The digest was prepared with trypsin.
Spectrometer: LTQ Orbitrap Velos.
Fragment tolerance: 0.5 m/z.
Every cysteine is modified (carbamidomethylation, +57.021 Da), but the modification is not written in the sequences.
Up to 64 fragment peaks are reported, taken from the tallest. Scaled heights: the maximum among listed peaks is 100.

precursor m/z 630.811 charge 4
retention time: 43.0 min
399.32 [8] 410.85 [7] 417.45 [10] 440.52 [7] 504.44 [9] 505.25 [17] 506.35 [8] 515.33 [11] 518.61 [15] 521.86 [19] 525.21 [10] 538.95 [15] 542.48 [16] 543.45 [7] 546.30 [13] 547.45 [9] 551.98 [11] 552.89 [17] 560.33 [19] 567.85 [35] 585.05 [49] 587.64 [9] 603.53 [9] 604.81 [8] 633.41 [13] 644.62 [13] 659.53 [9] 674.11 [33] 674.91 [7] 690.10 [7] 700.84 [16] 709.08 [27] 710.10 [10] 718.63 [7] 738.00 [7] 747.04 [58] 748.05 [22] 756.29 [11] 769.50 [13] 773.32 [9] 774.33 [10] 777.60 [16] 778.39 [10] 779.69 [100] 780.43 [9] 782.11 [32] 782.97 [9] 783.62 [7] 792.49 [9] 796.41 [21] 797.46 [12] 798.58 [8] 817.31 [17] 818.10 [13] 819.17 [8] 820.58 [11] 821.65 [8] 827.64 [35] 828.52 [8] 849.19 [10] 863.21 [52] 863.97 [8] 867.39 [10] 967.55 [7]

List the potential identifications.
AIVHRNEFHEIFCAYSENRK
Match confidence: 99%

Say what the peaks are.
b7++	410.85
y3	417.45
y4	546.30
b9++	552.89
b5-NH3	560.33
y13+++	567.85
y5	633.41
y10++	644.62
b11++	674.11
y11++	709.08
y12++	777.60
y18+++	779.69
y6	796.41
y6 isotope	797.46
b7	820.58
b7 isotope	821.65
b13++	827.64
b14++	863.21
y7	867.39
b8	967.55

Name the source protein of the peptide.
1-phosphatidylinositol 4,5-bisphosphate phosphodiesterase zeta-1 (PLCZ1, Q2VRL0), residues 68 to 87.

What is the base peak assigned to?
For m/z 779.69, the assignment is y18+++: the last 18 residues (VHRNEFHEIFCAYSENRK), charge 3+.

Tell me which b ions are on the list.
b7, b8, b9, b11, b13 and b14.

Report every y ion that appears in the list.
y3, y4, y5, y6, y7, y10, y11, y12, y13 and y18.